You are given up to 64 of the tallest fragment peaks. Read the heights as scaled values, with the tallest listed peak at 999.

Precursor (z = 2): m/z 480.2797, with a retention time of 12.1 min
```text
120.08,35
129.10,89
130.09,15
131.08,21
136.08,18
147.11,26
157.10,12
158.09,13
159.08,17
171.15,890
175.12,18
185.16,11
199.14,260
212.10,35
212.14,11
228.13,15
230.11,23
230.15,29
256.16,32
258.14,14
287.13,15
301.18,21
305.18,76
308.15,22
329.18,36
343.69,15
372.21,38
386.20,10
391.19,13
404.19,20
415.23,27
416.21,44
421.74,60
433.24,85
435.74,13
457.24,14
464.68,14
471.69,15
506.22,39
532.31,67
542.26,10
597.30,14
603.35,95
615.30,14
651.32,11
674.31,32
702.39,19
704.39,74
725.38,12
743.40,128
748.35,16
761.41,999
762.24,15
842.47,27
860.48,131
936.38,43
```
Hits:
- VVGTAVQGTK	99%
Modified residues: none
Calculated mass: 958.5447 Da
Matched intensity: 88%
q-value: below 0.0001
Species: Caenorhabditis elegans
Precursor neutral mass: 958.545 Da
Residues the ladder does not order: G8-T9
Annotation: y1-H2O = 129.10, y1-NH3 = 130.09, GT-CO internal = 131.08, y1 = 147.11, VG internal = 157.10, GT internal = 159.08, a2 = 171.15, b2 = 199.14, GTA-H2O internal = 212.10, VQ internal = 228.13, GTA internal = 230.11, y2-H2O = 230.15, b3 = 256.16, y5-NH3^2 = 258.14, QGT internal = 287.13, y3 = 305.18, VGTA internal = 329.18, y7-H2O^2 = 343.69, y8-H2O^2 = 372.21, VQGT internal = 386.20, y4-H2O = 415.23, y4-NH3 = 416.21, y9-H2O^2 = 421.74, y4 = 433.24, y5 = 532.31, y6 = 603.35, y7 = 704.39, y8-H2O = 743.40, y8 = 761.41, y9-H2O = 842.47, y9 = 860.48

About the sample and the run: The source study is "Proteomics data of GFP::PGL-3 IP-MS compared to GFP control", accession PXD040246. Sample origin: Caenorhabditis elegans. Conditions of this sample: material: embryos; treatment: heat stress (26 °C); extract: GFP-Trap immunoprecipitation. Protease for the digest: trypsin. For these measurements the instrument was Orbitrap Exploris 480 and fragmentation was done by HCD.